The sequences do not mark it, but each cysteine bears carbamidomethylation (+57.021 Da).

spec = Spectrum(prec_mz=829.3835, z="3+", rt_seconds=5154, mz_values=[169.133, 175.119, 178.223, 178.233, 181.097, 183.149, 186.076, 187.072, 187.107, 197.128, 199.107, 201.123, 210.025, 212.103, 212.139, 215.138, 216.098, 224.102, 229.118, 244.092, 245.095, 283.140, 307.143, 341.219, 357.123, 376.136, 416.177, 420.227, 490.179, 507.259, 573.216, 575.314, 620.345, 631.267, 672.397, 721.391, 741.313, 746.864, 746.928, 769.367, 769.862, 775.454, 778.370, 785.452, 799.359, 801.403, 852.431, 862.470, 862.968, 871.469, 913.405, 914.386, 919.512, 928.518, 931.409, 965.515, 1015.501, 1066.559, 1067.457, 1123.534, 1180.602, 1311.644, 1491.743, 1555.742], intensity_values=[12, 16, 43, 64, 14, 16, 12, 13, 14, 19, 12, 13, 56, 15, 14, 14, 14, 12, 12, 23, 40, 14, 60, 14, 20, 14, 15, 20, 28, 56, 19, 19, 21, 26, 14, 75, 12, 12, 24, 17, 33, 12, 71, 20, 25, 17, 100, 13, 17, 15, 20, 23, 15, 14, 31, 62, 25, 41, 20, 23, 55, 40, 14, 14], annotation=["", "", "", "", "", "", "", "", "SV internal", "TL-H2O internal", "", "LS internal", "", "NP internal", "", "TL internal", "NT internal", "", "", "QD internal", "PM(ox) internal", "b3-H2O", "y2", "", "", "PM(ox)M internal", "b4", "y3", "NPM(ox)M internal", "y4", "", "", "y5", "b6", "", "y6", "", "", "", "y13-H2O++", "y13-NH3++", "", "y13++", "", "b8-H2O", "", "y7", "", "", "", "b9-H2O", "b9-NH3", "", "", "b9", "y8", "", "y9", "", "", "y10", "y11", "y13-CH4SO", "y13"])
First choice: ATQDNTSVNPM(ox)MNTLMTLSLCK
Match probability: 90%
Alternatives: ATQDNTSVNPMM(ox)NTLMTLSLCK, probability 5%
Positional isomers that this scan does not fully resolve.
Modified residues: oxidation on M11
Molecular formula: C100H172N28O37S4
Matched intensity: 62%
Bonds covered: 13 of 21
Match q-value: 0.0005
Residues whose order the peaks leave open: A1-D4, N5-T6, S7-N9, P10-M11, C21-K22

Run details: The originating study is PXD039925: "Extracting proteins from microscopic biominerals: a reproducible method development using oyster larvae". Sampled organism(s): Magallana hongkongensis. Conditions of this sample: material: larval shell; time: larva. The proteins underwent trypsin digestion. The instrument was Orbitrap Fusion Lumos, and the fragmentation method was HCD.